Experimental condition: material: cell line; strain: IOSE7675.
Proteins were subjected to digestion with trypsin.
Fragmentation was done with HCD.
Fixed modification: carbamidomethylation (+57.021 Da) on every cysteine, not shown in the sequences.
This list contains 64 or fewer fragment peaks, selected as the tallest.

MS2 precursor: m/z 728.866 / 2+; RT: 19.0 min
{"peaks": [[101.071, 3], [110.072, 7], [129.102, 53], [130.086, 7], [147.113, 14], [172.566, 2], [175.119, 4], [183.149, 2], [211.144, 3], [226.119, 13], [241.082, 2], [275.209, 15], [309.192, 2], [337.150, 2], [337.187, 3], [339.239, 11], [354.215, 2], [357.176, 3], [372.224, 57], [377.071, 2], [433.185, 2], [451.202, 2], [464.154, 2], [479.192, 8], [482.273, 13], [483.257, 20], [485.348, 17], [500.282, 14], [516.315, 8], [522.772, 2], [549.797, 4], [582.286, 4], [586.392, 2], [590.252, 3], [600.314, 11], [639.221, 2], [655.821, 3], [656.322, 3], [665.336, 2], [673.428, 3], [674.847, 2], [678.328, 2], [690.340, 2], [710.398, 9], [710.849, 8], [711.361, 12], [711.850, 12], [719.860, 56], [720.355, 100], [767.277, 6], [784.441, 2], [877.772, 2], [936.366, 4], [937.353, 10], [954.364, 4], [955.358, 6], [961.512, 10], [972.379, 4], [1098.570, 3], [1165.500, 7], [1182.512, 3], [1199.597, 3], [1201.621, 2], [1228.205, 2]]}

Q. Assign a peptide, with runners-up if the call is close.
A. QETHCQSTPLKK - near certain, 99%

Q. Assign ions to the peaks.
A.
a(1): 101.071
immonium H: 110.072
y(1)-H2O: 129.102
y(1)-NH3: 130.086
y(1): 147.113
internal PL-CO: 183.149
internal PL: 211.144
b(2)-NH3: 241.082
y(2): 275.209
internal PLK: 339.239
b(4)-NH3: 479.192
y(4): 485.348
y(9)^2+: 549.797
y(5): 586.392
y(10)^2+: 600.314
b(5)-NH3: 639.221
b(11)^2+: 655.821
y(11)-NH3^2+: 656.322
y(6): 673.428
precursor-H2O^2+: 719.860
precursor-NH3^2+: 720.355
b(6)-NH3: 767.277
b(8)-H2O: 954.364
b(8)-NH3: 955.358
y(8): 961.512
b(8): 972.379
y(9): 1098.570
b(10)-NH3: 1165.500
b(10): 1182.512
y(10): 1199.597

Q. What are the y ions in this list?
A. y1, y2, y4, y5, y6, y8, y9 and y10.

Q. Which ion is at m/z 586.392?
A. The ion observed at m/z 586.392 is y(5). It represents the last 5 residues (TPLKK), charge 1+.

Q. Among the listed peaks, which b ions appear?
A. b8, b10 and b11.